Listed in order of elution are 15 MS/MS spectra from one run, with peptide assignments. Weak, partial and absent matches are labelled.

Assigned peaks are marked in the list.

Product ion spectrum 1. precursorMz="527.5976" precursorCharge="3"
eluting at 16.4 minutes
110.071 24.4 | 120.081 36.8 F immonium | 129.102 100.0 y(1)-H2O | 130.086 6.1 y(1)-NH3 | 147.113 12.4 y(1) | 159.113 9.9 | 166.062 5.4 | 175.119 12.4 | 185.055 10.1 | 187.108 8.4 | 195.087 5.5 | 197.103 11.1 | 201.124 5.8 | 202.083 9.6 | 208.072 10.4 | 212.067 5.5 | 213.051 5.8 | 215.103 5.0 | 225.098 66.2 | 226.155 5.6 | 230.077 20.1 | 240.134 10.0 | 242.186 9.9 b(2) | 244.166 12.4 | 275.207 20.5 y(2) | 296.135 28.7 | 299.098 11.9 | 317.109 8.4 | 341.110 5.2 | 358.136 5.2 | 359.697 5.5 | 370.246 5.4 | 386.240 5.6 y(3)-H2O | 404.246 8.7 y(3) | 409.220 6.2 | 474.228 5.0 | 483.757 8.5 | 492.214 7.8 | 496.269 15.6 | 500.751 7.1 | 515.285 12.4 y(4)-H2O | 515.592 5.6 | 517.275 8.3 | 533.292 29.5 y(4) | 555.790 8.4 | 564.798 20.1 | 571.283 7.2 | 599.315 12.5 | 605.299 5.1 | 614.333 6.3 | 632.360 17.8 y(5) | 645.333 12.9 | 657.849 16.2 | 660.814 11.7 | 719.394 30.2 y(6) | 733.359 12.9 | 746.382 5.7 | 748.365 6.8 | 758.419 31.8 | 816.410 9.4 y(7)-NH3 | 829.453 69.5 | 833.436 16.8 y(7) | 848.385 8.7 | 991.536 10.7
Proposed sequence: LKQ[Deamidated]N[Deamidated]DFNSVEEKK
P(correct): 50%
Other contenders: LKQN[Deamidated]DFNSVEEKK isolated at M+1 (25%); LKQN[Deamidated]DFN[Deamidated]SVEEKK (5%)

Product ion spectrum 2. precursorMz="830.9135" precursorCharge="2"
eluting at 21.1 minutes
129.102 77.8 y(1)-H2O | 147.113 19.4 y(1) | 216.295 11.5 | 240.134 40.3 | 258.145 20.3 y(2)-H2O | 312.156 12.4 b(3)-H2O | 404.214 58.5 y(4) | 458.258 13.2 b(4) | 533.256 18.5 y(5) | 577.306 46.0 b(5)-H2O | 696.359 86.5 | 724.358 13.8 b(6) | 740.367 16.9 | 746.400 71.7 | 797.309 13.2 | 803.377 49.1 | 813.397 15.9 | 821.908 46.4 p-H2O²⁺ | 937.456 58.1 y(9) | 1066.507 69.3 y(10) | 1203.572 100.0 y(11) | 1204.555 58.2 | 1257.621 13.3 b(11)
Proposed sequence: LSEKHEGSFIQ[Deamidated]GAEK
P(correct): 90%
Other contenders: none in contention

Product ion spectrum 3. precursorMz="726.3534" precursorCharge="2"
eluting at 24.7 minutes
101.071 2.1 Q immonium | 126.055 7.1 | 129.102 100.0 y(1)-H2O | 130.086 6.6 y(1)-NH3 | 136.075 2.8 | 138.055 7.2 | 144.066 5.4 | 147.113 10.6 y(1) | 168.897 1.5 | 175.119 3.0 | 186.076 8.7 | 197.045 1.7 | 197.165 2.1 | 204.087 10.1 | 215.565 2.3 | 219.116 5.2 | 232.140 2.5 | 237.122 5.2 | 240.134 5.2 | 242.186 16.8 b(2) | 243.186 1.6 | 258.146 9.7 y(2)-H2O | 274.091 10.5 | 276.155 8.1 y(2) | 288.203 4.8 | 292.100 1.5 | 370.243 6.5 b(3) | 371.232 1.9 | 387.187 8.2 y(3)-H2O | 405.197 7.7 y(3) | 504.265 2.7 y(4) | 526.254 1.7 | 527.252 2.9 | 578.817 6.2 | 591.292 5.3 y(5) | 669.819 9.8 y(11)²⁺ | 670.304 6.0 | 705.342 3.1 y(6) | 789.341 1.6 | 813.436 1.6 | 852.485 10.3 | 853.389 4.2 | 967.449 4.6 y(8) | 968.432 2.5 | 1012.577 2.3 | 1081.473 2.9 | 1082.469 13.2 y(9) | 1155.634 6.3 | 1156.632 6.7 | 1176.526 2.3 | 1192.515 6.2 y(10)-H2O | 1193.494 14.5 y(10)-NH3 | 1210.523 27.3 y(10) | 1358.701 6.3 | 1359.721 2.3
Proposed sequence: LKQN[Deamidated]DFNSVEEK
P(correct): 40%
Other contenders: LKQNDFN[Deamidated]SVEEK (40%)

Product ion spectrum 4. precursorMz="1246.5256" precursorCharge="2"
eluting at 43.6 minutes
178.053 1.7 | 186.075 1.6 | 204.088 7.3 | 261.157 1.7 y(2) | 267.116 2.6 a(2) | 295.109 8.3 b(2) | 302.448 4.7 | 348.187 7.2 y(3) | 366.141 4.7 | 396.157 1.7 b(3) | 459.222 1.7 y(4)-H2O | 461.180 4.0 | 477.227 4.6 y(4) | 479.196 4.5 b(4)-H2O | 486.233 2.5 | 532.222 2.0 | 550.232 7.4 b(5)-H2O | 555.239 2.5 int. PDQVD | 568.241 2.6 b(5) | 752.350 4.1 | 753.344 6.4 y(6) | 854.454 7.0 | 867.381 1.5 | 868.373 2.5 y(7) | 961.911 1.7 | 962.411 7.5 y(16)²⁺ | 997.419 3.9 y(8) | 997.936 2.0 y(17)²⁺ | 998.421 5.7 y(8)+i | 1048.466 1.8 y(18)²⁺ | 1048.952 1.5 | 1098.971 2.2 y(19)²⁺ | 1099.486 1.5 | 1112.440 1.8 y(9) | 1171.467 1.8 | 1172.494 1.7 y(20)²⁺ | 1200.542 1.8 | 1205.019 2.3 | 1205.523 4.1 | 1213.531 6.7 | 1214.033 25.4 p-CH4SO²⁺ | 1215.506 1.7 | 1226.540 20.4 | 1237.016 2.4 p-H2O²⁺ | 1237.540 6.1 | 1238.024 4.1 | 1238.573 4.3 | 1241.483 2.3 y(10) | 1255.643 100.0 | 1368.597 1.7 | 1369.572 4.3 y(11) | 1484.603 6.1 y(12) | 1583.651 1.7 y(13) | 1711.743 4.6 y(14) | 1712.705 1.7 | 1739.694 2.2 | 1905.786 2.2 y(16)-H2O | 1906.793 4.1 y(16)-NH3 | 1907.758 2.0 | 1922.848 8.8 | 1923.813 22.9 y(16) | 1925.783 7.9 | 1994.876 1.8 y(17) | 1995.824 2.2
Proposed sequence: M[Oxidation]FTTAPDQVDKEDEDFQ[Deamidated]ESNK isolated at M+1
P(correct): 90%
Other contenders: none in contention

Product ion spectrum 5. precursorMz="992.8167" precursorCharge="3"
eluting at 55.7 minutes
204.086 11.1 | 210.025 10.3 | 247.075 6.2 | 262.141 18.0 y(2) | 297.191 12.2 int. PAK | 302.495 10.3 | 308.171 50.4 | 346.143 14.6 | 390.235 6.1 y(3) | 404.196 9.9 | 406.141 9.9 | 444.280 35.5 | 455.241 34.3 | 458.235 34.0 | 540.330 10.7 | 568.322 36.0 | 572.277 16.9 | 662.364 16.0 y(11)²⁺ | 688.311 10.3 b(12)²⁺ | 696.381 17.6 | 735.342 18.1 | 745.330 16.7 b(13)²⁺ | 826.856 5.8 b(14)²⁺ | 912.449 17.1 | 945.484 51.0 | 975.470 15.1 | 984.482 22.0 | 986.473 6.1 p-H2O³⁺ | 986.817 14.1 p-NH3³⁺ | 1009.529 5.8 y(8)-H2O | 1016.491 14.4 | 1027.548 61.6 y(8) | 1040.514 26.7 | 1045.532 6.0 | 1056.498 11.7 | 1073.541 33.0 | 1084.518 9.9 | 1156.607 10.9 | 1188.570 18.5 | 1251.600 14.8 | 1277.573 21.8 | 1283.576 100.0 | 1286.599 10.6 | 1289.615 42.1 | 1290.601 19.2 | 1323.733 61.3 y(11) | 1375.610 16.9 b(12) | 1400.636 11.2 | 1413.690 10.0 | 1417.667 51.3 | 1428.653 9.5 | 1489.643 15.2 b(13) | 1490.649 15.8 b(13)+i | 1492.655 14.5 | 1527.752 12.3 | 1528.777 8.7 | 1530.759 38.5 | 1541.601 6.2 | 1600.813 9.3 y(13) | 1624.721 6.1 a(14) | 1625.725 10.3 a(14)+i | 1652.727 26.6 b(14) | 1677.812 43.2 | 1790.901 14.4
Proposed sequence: C[Carbamidomethyl]PFPSRPDN[Deamidated]GFVNYPAKPTLYYKDK isolated at M+1
P(correct): 80%
Other contenders: none in contention

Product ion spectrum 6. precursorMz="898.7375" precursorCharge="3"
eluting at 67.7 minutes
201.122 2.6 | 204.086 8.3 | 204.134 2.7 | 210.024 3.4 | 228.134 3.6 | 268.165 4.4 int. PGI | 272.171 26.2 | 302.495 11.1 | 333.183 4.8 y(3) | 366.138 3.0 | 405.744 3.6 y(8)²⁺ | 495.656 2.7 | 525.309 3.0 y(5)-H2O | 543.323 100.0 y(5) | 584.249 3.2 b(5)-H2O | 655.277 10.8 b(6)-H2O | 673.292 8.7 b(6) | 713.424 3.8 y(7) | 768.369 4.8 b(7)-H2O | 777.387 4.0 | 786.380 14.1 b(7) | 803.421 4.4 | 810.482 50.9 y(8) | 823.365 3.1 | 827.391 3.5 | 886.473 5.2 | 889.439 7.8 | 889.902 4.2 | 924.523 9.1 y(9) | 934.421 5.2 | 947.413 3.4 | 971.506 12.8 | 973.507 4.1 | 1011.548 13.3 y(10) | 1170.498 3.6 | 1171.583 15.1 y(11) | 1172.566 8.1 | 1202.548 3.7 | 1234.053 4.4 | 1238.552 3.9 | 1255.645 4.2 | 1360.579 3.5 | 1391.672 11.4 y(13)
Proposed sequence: [Acetyl]-WSGQTAIC[Carbamidomethyl]DNGAGYC[Carbamidomethyl]SNPGIPIGTR
P(correct): 35%
Other contenders: none in contention

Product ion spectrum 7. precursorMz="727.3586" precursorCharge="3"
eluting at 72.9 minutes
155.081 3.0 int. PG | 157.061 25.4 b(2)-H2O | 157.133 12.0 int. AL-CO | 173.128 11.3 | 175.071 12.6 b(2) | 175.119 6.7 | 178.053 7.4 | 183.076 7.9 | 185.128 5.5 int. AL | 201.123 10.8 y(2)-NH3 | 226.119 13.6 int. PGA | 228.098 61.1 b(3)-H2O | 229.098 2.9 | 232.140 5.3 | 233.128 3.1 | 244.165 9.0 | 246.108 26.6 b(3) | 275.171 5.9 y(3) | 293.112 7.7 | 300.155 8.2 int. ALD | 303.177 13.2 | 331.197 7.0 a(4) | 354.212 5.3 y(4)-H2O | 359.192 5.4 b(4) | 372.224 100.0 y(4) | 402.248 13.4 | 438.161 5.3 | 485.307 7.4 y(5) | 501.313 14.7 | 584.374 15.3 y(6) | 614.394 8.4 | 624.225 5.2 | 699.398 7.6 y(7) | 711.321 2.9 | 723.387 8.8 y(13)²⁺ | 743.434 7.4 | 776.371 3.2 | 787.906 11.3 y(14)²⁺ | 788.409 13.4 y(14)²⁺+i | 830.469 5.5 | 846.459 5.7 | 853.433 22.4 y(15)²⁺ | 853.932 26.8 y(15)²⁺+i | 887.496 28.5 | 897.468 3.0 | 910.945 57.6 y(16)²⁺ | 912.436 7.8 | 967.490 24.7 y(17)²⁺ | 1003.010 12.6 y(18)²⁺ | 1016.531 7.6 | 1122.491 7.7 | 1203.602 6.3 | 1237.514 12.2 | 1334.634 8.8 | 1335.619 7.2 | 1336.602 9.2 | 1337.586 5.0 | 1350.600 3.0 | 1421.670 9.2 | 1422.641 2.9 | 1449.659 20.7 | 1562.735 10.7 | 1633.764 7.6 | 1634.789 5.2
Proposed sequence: SSALDMENFRTEVN[Deamidated]VLPGAK isolated at M+1
P(correct): 90%
Other contenders: none in contention

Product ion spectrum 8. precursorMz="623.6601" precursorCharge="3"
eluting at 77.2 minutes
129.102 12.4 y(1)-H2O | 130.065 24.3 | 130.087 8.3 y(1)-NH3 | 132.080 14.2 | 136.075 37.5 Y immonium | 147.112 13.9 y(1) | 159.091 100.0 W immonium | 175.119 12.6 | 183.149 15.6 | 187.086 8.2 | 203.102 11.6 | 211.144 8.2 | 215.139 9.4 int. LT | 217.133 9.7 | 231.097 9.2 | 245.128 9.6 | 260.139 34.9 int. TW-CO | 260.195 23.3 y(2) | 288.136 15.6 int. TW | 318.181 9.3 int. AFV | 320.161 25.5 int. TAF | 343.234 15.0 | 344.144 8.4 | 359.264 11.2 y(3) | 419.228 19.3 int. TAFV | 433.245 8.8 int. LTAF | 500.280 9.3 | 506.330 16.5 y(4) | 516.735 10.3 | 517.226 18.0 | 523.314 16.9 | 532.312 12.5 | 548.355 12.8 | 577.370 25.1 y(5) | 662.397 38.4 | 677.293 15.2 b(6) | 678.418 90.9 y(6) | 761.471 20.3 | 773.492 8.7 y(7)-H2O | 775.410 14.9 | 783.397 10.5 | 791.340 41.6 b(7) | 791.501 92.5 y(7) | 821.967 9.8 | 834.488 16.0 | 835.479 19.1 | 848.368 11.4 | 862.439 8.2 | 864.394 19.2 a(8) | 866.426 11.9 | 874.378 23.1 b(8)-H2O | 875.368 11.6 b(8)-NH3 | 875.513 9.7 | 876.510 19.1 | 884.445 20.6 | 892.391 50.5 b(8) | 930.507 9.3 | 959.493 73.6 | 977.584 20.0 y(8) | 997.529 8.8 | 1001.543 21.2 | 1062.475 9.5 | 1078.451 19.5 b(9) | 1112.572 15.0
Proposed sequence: YGRNQ[Deamidated]GNTWLTAFVLK
P(correct): 55%
Other contenders: YGRN[Deamidated]QGNTWLTAFVLK (35%)

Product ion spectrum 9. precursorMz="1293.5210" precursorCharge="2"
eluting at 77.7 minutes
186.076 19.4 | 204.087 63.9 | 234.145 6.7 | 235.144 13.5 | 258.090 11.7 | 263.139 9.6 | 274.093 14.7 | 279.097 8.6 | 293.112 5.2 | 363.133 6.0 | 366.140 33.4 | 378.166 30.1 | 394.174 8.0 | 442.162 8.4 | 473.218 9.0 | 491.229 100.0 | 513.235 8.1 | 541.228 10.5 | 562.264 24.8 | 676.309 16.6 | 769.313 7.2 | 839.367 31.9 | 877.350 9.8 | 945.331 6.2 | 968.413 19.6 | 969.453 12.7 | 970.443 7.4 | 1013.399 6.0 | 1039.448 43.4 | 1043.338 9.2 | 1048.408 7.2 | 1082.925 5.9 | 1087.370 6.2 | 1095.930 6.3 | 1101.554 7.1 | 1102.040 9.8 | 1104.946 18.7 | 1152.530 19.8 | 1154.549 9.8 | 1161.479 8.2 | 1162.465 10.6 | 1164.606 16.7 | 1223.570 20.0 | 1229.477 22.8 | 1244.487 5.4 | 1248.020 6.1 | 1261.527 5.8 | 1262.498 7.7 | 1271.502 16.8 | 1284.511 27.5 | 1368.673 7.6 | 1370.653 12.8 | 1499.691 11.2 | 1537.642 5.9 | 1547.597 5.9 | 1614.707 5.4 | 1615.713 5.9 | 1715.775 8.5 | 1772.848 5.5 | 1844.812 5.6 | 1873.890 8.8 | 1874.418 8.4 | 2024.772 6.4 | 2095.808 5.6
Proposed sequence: none found

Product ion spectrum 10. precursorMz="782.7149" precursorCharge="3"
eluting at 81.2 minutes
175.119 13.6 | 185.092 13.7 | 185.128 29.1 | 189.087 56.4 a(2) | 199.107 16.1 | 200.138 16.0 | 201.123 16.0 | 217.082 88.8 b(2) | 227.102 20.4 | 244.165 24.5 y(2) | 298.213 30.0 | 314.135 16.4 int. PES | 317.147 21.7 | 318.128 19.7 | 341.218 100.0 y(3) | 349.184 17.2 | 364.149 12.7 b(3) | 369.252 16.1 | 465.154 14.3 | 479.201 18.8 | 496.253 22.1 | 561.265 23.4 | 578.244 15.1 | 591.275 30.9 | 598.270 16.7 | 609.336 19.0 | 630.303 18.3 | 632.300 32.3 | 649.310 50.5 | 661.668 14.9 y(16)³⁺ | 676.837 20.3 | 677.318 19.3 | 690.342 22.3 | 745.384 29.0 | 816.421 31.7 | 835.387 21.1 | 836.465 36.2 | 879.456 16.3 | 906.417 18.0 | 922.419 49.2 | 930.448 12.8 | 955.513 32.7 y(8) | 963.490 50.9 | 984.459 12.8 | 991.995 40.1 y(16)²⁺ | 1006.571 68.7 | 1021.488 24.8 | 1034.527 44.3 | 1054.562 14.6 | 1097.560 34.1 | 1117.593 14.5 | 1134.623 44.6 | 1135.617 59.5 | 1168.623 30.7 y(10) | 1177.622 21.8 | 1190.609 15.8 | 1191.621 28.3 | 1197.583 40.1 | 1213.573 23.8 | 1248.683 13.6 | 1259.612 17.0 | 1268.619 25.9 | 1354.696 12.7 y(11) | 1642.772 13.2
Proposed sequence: SEFPESW[Oxidation]LWNVEDLKEPPK
P(correct): 35%
Other contenders: none in contention

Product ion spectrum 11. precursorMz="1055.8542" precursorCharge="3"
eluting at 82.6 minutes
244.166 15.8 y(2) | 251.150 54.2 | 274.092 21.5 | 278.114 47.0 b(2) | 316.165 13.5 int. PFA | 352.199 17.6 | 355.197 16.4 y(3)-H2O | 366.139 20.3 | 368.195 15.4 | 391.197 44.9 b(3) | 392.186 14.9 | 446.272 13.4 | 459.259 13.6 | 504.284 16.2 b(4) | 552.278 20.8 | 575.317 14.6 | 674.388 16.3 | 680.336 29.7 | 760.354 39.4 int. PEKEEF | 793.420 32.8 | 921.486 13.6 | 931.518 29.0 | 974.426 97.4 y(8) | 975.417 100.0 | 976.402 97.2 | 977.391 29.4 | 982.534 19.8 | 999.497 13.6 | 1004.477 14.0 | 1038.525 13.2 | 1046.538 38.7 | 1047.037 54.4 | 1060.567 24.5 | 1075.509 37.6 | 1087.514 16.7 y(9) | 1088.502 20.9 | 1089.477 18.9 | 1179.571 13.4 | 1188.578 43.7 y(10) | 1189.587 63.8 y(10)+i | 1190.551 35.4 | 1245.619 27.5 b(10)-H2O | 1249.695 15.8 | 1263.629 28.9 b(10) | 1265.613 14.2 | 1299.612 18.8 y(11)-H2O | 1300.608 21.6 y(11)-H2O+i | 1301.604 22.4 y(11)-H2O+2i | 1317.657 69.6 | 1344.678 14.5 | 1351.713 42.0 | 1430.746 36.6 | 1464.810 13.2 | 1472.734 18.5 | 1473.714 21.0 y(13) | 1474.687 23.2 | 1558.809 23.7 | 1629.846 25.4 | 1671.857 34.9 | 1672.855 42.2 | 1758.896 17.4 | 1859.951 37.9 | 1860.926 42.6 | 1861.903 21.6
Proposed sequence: YNILPEKEEFPFALGVQ[Deamidated]TLPQTC[Carbamidomethyl]DEPK isolated at M+1
P(correct): 85%
Other contenders: none in contention

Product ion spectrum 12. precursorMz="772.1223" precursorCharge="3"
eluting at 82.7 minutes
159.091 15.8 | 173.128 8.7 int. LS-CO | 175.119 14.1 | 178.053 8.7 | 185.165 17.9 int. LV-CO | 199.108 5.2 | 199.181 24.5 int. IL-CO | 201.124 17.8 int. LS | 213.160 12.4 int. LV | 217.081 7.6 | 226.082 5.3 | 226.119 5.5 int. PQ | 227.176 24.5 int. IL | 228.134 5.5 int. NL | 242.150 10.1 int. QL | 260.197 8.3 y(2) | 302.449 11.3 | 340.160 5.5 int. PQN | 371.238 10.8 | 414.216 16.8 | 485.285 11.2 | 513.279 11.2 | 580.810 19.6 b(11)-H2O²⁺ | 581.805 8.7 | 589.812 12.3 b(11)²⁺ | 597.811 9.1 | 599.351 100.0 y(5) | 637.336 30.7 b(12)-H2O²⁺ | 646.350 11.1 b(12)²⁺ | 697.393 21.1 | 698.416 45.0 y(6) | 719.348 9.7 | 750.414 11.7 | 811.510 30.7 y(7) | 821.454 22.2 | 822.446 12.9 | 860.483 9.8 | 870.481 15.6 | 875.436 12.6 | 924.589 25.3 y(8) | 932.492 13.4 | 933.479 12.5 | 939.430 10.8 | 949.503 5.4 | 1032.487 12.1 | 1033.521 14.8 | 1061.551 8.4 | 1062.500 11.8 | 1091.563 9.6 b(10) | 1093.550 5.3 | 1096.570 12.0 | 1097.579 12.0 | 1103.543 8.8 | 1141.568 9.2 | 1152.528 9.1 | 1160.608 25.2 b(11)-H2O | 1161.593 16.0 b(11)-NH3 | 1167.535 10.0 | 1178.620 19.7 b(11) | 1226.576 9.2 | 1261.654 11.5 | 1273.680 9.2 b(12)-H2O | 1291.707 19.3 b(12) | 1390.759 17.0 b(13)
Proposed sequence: VGQLQLSHN[Deamidated]LSLVILVPQNLK
P(correct): 30%
Other contenders: VGQLQ[Deamidated]LSHNLSLVILVPQNLK (30%); VGQ[Deamidated]LQLSHNLSLVILVPQNLK (25%)

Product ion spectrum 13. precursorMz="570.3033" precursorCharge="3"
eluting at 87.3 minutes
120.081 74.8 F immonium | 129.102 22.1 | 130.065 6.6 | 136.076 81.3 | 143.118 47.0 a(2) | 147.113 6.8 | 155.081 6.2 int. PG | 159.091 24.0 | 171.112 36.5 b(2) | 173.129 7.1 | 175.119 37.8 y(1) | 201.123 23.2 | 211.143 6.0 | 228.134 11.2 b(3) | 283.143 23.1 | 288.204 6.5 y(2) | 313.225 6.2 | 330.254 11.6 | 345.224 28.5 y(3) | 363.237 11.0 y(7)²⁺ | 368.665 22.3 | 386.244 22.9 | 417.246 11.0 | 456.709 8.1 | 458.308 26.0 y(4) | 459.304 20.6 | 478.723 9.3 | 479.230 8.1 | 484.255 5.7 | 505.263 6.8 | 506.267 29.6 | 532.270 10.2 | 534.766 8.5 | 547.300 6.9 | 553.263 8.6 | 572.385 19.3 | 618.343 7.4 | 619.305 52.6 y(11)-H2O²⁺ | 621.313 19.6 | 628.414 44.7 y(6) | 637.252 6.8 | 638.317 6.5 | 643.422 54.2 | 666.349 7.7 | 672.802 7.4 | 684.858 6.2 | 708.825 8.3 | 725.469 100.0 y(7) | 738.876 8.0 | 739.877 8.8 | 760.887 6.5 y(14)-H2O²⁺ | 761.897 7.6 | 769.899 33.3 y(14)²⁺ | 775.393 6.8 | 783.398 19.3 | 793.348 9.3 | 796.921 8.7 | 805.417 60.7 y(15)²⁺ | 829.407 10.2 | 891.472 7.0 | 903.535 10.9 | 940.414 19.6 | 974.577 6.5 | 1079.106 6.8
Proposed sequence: VAGLLEDTFPGLLGLR + a calcium ion in place of two protons (+37.947 Da) (site open)
P(correct): 90%
Other contenders: none in contention

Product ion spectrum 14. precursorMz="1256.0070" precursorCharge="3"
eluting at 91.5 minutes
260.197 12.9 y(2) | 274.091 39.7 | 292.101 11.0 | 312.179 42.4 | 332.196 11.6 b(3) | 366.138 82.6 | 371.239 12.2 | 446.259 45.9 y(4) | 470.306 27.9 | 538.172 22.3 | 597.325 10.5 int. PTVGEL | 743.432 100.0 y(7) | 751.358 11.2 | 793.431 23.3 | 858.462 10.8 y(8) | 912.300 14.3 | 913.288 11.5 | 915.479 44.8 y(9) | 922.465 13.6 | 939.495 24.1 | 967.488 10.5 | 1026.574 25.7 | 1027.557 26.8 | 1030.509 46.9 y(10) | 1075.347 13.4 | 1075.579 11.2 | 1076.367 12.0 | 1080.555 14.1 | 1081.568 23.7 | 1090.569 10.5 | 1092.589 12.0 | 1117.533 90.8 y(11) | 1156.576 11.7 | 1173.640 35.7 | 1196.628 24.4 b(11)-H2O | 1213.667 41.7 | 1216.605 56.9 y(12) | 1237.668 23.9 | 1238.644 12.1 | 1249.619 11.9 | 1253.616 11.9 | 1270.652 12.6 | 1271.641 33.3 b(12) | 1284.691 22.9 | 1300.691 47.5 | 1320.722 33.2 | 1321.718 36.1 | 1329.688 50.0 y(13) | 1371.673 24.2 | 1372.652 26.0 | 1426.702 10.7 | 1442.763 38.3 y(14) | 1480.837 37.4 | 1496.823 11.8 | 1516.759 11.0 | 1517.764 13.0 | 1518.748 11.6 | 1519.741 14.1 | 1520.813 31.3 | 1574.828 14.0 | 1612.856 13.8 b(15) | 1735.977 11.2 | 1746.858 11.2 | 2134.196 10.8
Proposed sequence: AIFILNEANN[Deamidated]LGLLDPN[Deamidated]SVSLIILVSDGDPTVGELK
P(correct): 25%
Other contenders: AIFILNEAN[Deamidated]NLGLLDPN[Deamidated]SVSLIILVSDGDPTVGELK (20%); AIFILN[Deamidated]EANNLGLLDPN[Deamidated]SVSLIILVSDGDPTVGELK (20%); AIFILNEAN[Deamidated]NLGLLDPNSVSLIILVSDGDPTVGELK isolated at M+1 (10%)

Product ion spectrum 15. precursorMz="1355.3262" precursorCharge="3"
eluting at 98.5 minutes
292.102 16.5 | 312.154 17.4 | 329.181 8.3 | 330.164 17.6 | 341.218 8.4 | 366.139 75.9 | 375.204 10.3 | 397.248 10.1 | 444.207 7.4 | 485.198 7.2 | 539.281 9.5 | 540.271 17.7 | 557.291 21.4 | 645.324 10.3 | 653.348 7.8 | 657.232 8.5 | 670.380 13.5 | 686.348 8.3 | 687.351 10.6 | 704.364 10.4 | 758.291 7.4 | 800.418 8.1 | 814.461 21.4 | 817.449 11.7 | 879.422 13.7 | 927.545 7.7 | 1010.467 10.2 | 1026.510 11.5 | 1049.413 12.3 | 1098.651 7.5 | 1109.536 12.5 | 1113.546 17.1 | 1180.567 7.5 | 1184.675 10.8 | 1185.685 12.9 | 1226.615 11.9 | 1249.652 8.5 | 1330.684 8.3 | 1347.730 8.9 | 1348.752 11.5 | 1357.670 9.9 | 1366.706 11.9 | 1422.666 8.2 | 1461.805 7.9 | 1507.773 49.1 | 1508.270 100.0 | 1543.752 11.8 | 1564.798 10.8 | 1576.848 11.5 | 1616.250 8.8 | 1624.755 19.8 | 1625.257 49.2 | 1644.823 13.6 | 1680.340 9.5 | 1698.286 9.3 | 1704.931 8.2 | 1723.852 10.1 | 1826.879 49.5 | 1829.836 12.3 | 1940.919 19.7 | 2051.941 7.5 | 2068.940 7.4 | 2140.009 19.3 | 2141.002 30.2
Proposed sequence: no peptide assigned

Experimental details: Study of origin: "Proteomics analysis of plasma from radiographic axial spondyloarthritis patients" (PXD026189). The sample is from Homo sapiens. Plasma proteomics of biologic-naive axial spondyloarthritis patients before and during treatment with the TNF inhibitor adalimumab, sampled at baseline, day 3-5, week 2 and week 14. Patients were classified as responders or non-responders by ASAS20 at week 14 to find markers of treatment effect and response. Conditions of this sample: material: depleted plasma; treatment: adalimumab; clinical group: axial spondyloarthritis, non-responder. Peptides were produced with trypsin as the protease. The instrument was Q Exactive HF.